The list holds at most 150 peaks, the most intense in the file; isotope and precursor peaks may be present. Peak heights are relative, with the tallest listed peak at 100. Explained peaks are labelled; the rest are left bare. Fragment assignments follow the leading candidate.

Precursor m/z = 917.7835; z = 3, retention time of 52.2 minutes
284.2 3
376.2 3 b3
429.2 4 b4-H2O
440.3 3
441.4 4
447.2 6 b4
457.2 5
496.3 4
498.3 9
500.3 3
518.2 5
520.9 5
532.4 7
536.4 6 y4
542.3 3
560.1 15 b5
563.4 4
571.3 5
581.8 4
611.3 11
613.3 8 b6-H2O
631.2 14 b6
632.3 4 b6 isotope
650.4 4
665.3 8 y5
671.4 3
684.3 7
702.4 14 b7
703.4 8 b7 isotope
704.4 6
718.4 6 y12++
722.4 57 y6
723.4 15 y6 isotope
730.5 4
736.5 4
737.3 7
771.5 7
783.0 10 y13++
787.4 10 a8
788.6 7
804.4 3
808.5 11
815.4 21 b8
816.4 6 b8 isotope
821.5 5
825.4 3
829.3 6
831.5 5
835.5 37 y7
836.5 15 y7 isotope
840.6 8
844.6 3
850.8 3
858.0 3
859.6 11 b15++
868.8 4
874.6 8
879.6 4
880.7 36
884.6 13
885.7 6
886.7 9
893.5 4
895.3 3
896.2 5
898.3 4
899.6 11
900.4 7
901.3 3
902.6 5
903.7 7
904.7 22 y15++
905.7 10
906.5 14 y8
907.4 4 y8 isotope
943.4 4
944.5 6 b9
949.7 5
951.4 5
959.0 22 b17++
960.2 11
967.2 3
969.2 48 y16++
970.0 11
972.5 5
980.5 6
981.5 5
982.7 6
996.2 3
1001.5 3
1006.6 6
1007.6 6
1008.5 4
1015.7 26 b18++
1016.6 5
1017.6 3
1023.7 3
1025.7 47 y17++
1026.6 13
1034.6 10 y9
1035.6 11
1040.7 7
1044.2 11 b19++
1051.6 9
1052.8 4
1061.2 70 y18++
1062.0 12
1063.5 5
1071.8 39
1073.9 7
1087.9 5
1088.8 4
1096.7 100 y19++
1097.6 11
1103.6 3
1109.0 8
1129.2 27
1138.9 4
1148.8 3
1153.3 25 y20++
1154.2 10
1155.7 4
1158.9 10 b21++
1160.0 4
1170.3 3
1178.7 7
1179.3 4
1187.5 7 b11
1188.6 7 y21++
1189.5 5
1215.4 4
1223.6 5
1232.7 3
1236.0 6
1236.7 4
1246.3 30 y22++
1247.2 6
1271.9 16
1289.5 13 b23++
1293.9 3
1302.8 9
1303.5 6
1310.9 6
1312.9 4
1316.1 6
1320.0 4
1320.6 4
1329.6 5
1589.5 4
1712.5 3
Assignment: MEDALAALEQDEC[Carbamidomethyl]LKQALGETFIR (prob. 99%)
Modified residues: carbamidomethylation on C13
Formula: C117H191N31O41S2
Matched intensity: 51%
Cleavages seen: 18 of 23
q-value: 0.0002
Measured neutral mass: 2750.329 Da
Order not shown by the fragments: M1-E2, Q10-D11, C13-K15, F22-I23

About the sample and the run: Sample origin: Rattus norvegicus. Experimental condition: strain: Brown Norway; material: retina. Protein digestion was performed with trypsin. Source instrument: LTQ Orbitrap Velos. Fragments were measured at unit resolution, so match them within 0.5 m/z.